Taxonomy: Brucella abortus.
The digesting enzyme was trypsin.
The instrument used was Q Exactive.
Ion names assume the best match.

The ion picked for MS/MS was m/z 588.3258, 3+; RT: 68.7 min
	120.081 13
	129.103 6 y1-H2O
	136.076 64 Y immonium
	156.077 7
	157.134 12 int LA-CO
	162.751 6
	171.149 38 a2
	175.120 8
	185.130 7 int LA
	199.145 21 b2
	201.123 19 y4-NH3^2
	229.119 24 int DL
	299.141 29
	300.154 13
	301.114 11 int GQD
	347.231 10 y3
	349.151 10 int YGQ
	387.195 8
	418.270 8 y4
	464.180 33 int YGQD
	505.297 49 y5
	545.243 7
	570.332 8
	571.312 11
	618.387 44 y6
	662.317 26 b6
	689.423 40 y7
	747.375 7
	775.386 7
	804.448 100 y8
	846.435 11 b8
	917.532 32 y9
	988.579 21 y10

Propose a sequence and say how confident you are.
VVYGQDLAIDALSASIK
Chance of being right: 0.99
Competing matches: none close

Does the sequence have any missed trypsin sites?
None were missed.

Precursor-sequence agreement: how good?
Calculated m/z: 588.3244; error: +2.4 ppm.

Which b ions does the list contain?
b2, b6 and b8.